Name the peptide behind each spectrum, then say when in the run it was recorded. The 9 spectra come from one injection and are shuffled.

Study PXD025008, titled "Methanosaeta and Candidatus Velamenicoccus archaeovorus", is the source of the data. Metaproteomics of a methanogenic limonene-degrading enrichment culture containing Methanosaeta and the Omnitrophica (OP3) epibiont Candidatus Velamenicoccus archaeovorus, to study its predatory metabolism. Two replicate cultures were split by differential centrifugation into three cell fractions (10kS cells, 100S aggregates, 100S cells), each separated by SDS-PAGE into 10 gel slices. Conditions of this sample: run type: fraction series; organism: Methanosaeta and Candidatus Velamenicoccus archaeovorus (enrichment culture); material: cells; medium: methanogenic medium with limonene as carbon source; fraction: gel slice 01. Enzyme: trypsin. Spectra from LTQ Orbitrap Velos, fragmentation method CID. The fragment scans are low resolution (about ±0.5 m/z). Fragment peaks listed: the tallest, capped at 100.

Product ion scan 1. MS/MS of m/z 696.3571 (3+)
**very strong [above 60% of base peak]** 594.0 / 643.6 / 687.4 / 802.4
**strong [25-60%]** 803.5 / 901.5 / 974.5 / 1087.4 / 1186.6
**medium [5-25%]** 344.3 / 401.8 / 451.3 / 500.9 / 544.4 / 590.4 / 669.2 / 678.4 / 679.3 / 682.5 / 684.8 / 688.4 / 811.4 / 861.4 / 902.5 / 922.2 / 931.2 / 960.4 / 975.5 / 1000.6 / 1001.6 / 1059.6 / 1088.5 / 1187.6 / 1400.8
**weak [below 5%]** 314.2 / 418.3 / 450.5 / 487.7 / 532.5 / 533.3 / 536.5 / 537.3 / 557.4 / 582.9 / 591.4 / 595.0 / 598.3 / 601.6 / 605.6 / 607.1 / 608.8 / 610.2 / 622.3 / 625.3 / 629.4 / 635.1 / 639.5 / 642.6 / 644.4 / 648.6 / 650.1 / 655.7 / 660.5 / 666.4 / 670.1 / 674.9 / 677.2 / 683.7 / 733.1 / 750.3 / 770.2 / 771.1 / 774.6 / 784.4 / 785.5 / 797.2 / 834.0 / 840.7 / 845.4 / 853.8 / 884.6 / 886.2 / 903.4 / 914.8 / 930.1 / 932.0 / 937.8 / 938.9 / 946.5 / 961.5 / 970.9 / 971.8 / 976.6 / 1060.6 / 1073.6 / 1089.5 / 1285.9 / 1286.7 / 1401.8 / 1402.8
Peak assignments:
418.3 y4
533.3 y5
590.4 y6
687.4 y7
344.3 y7^2
802.4 y8
401.8 y8^2
901.5 y9
451.3 y9^2
1000.6 y10
500.9 y10^2
557.4 y11^2
931.2 y16^2
682.5 b5
811.4 b6
974.5 b7
1087.4 b8
544.4 b8^2
1186.6 b9
594.0 b9^2
643.6 b10^2
1400.8 b11
784.4 y8-H2O
922.2 y16-H2O^2
591.4 y6 iso1
688.4 y7 iso1
803.5 y8 iso1
902.5 y9 iso1
975.5 b7 iso1
1001.6 y10 iso1
1088.5 b8 iso1
1187.6 b9 iso1
1401.8 b11 iso1
Candidate: IIYYEEYIVVDPGDTGLK 0.99
tR = 67.1 min

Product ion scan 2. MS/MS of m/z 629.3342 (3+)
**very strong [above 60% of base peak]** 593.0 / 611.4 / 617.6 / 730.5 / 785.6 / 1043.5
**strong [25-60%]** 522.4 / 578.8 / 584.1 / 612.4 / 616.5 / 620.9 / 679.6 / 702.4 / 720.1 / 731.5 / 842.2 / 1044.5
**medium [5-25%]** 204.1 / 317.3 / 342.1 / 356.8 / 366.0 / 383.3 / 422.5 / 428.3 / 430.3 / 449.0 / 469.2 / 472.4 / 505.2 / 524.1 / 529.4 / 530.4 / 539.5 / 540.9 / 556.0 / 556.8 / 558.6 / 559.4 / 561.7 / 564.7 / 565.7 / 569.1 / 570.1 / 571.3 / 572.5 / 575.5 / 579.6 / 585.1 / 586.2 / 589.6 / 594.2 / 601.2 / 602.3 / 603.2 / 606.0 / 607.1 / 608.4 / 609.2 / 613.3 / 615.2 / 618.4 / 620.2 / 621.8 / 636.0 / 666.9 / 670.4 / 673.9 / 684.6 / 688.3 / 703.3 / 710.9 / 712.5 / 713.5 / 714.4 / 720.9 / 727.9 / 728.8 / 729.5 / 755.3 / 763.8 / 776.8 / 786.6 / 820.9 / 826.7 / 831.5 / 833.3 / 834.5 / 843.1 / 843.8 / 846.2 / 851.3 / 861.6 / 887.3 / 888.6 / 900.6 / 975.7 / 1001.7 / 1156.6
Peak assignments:
204.1 y2
317.3 y3
430.3 y4
529.4 y5
616.5 y6
730.5 y7
366.0 y7^2
422.5 y8^2
593.0 y11^2
383.3 b4
601.2 b6
702.4 b7
1043.5 b10
522.4 b10^2
1156.6 b11
578.8 b11^2
636.0 b12^2
679.6 b13^2
728.8 b14^2
785.6 b15^2
842.2 b16^2
712.5 y7-H2O
720.1 b14-H2O^2
861.6 b17-H2O^2
703.3 b7 iso1
731.5 y7 iso1
1044.5 b10 iso1
Candidate: VPGEFATPDEINSVILGK 0.99
tR = 66.9 min

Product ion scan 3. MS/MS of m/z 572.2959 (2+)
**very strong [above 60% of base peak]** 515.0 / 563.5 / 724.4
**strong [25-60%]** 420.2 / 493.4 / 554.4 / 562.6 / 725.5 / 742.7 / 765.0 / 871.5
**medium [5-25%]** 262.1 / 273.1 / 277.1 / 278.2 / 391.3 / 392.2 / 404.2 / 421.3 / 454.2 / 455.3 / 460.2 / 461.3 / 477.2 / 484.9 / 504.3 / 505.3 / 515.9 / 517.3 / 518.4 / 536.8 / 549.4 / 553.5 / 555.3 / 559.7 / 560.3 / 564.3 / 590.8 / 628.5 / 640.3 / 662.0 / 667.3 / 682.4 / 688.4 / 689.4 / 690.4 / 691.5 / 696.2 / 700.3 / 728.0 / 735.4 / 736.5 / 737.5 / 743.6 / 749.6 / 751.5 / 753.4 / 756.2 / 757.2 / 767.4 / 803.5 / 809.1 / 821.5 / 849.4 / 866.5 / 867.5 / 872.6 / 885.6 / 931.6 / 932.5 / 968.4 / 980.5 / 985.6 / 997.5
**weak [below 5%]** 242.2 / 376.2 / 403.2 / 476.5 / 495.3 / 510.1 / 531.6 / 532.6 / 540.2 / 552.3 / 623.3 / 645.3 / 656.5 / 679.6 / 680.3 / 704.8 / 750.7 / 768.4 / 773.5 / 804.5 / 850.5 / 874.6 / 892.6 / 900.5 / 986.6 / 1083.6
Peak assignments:
278.2 y2
391.3 y3
504.3 y4
667.3 y5
724.4 y6
871.5 y7
985.6 y8
493.4 y8^2
536.8 y9^2
273.1 b3
420.2 b4
477.2 b5
640.3 b6
753.4 b7
866.5 b8
997.5 b9
403.2 b4-NH3
460.2 b5-NH3
623.3 b6-NH3
735.4 b7-H2O
849.4 b8-NH3
980.5 b9-NH3
392.2 a4
563.5 precursor-H2O^2
421.3 b4 iso1
725.5 y6 iso1
850.5 b8-NH3 iso1
867.5 b8 iso1
872.6 y7 iso1
986.6 y8 iso1
Candidate: ASNFGYIIMK 0.99
tR = 48.2 min

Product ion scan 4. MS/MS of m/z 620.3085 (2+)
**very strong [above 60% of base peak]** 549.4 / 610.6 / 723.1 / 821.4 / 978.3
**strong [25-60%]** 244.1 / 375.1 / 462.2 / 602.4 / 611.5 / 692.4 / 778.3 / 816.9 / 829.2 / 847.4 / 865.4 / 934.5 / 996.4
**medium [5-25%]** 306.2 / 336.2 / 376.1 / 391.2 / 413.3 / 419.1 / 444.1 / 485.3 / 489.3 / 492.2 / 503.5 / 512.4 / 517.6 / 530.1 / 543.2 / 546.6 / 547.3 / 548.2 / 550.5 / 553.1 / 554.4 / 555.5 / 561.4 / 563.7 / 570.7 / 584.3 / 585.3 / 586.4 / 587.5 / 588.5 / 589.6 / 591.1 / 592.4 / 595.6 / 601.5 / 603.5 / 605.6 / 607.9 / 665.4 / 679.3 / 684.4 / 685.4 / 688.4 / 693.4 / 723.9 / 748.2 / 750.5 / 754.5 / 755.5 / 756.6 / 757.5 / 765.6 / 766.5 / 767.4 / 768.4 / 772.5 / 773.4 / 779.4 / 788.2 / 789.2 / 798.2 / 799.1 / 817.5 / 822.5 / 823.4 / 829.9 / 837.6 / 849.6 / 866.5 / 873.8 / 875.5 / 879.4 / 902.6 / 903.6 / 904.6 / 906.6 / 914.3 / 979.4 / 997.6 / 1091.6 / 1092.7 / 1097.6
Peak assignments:
244.1 y2
375.1 y3
462.2 y4
561.4 y5
692.4 y6
821.4 y7
934.5 y8
1097.6 y9
549.4 y9^2
306.2 b3
419.1 b4
548.2 b5
679.3 b6
778.3 b7
865.4 b8
996.4 b9
847.4 b8-H2O
391.2 a4
376.1 y3 iso1
693.4 y6 iso1
779.4 b7 iso1
822.5 y7 iso1
866.5 b8 iso1
997.6 b9 iso1
Candidate: AAYLEMVSMPK 0.99
tR = 51.4 min

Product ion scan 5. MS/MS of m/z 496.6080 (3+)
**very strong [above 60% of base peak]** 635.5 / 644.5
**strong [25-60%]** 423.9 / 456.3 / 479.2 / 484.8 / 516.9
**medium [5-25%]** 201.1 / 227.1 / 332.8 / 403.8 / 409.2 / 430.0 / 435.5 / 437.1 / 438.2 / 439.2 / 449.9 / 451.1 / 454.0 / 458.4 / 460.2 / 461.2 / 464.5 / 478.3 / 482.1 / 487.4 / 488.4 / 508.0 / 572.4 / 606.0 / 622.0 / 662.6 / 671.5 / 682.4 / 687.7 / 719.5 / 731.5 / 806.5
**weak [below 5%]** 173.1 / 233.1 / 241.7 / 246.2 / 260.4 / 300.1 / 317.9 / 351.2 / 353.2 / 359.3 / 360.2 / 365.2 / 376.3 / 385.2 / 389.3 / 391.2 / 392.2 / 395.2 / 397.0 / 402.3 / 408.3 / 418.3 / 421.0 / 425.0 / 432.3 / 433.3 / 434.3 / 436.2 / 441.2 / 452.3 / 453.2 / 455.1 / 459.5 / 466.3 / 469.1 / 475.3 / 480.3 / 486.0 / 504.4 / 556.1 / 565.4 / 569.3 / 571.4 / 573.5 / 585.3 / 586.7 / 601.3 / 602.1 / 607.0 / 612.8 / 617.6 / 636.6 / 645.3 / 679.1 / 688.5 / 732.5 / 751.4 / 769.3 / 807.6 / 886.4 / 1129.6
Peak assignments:
246.2 y2
359.3 y3
458.4 y4
572.4 y5
719.5 y6
806.5 y7
403.8 y7^2
516.9 y9^2
644.5 y12^2
201.1 b2
456.3 b5
682.4 b7
769.3 b8
1129.6 b11
622.0 b12^2
671.5 b13^2
508.0 y9-H2O^2
635.5 y12-H2O^2
751.4 b8-H2O
173.1 a2
573.5 y5 iso1
807.6 y7 iso1
Candidate: LSPGTPESFNVLVK 0.99
tR = 51.1 min

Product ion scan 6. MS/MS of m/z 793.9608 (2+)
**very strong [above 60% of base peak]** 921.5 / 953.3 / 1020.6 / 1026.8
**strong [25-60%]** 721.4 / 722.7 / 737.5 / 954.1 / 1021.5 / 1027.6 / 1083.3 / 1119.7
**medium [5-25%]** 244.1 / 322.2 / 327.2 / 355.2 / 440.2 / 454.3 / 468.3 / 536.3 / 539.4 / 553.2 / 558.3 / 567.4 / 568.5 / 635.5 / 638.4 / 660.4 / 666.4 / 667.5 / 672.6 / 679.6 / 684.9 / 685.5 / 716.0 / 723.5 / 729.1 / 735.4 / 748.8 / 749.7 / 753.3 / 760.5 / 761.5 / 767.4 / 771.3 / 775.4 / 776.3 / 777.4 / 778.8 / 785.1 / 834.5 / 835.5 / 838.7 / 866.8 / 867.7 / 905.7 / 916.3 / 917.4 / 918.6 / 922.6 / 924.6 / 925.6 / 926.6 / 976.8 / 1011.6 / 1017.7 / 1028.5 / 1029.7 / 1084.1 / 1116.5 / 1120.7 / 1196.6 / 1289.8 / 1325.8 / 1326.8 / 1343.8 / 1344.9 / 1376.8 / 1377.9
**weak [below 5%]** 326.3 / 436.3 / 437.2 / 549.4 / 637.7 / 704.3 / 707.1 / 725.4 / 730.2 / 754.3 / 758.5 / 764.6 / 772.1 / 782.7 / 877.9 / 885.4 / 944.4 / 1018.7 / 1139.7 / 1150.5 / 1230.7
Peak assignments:
244.1 y2
558.3 y5
721.4 y6
834.5 y7
921.5 y8
1020.6 y9
1119.7 y10
1289.8 y12
1376.8 y13
737.5 y14^2
355.2 b4
468.3 b5
567.4 b6
666.4 b7
1230.7 b12
1343.8 b13
454.3 y4-NH3
704.3 y6-NH3
549.4 b6-H2O
735.4 b8-H2O
1011.6 b10-H2O
1325.8 b13-H2O
1326.8 b13-NH3
327.2 a4
440.2 a5
539.4 a6
638.4 a7
725.4 a8
785.1 precursor-H2O^2
568.5 b6 iso1
667.5 b7 iso1
922.6 y8 iso1
1021.5 y9 iso1
1120.7 y10 iso1
1344.9 b13 iso1
1377.9 y13 iso1
Candidate: LPSGLVVSIYSNIPK 0.99
tR = 66.8 min

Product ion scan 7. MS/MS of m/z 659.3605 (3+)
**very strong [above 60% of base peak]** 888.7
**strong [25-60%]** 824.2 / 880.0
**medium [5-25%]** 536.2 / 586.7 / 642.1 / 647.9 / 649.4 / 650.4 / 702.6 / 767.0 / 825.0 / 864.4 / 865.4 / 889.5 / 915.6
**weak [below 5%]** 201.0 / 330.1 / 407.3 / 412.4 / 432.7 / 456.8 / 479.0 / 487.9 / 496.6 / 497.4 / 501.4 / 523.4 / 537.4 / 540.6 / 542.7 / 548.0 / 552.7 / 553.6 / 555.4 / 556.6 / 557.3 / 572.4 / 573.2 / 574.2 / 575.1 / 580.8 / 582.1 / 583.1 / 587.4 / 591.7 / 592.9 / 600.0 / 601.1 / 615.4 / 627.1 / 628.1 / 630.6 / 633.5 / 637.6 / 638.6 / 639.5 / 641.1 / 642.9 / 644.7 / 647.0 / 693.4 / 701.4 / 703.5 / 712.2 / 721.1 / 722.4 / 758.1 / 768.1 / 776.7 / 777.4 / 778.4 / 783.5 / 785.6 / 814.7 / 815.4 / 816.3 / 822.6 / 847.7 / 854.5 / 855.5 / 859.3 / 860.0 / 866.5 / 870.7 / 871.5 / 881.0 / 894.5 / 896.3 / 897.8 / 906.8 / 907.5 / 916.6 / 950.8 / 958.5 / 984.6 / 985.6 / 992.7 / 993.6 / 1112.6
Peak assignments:
407.3 y3
536.2 y4
649.4 y5
777.4 y6
864.4 y7
992.7 y8
582.1 y10^2
638.6 y11^2
702.6 y12^2
767.0 y13^2
824.2 y14^2
888.7 y15^2
201.0 b2
573.2 b5
871.5 b8
984.6 b9
721.1 b13^2
785.6 b14^2
915.6 b16^2
537.4 y4 iso1
574.2 b5 iso1
778.4 y6 iso1
865.4 y7 iso1
985.6 b9 iso1
993.6 y8 iso1
Candidate: SLENEKLGLQSQIEFLK 0.99
tR = 56.7 min

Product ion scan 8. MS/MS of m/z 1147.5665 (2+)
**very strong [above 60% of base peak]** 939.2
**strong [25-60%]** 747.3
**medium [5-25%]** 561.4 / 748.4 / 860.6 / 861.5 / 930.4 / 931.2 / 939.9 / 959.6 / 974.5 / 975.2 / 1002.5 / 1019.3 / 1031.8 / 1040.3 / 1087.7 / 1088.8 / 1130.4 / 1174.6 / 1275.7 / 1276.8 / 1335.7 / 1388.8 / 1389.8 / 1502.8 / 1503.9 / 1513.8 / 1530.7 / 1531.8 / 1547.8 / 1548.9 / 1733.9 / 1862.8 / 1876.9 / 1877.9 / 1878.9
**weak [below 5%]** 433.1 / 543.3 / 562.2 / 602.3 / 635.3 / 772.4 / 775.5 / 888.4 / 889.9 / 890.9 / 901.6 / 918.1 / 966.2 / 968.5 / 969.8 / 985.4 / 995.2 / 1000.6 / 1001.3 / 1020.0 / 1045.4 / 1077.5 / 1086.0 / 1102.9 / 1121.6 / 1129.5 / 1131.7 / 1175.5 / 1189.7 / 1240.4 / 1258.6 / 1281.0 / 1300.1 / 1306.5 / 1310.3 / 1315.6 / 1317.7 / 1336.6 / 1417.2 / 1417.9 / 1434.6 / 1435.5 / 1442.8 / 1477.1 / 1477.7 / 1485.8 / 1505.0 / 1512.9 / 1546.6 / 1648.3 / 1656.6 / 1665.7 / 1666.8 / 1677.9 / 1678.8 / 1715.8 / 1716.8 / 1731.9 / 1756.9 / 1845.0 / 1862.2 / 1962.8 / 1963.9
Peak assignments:
433.1 y4
561.4 y5
747.3 y6
860.6 y7
959.6 y8
1087.7 y9
1174.6 y10
1275.7 y11
1388.8 y12
1502.8 y13
1876.9 y16
939.2 y16^2
1040.3 y18^2
1335.7 b12
1434.6 b13
1547.8 b14
1733.9 b15
1962.8 b17
543.3 y5-H2O
1258.6 y11-NH3
1485.8 y13-NH3
775.5 b7-NH3
888.4 b8-H2O
1001.3 b9-H2O
1002.5 b9-NH3
1189.7 b11-H2O
1317.7 b12-H2O
1530.7 b14-NH3
1715.8 b15-H2O
1716.8 b15-NH3
1845.0 b16-NH3
748.4 y6 iso1
861.5 y7 iso1
1088.8 y9 iso1
1175.5 y10 iso1
1336.6 b12 iso1
1389.8 y12 iso1
1435.5 b13 iso1
1503.9 y13 iso1
1531.8 b14-NH3 iso1
1548.9 b14 iso1
1877.9 y16 iso1
1963.9 b17 iso1
Candidate: TNMAPNYNITSQVIWQTANK 0.99
tR = 58.2 min

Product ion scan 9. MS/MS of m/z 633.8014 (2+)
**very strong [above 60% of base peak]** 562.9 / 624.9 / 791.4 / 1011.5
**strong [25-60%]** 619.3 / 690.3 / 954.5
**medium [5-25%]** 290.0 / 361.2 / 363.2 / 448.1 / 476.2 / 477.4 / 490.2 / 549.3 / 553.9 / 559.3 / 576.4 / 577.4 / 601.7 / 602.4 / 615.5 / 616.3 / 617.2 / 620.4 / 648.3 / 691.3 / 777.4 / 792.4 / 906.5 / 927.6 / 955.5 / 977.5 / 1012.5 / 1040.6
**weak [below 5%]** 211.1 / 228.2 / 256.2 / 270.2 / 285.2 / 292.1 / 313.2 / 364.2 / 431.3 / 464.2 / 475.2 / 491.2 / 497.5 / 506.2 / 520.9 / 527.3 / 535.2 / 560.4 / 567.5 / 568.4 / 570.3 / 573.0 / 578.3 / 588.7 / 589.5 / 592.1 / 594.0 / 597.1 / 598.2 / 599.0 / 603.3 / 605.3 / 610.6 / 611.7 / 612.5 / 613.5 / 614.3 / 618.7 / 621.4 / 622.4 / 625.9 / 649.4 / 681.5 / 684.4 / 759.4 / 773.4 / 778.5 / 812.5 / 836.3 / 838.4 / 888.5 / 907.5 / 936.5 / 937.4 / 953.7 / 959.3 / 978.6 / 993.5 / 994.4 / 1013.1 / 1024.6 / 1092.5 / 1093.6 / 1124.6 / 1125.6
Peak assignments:
361.2 y3
490.2 y4
619.3 y5
690.3 y6
791.4 y7
954.5 y8
1011.5 y9
1124.6 y10
562.9 y10^2
256.2 b3
313.2 b4
476.2 b5
577.4 b6
648.3 b7
777.4 b8
906.5 b9
977.5 b10
1092.5 b11
602.4 y5-NH3
773.4 y7-H2O
936.5 y8-H2O
993.5 y9-H2O
553.9 y10-H2O^2
559.3 b6-H2O
759.4 b8-H2O
285.2 a4
448.1 a5
624.9 precursor-H2O^2
477.4 b5 iso1
491.2 y4 iso1
560.4 b6-H2O iso1
578.3 b6 iso1
649.4 b7 iso1
691.3 y6 iso1
778.5 b8 iso1
792.4 y7 iso1
907.5 b9 iso1
955.5 y8 iso1
978.6 b10 iso1
1012.5 y9 iso1
1093.6 b11 iso1
1125.6 y10 iso1
Candidate: AAIGYTAEEADR 0.99
tR = 26.0 min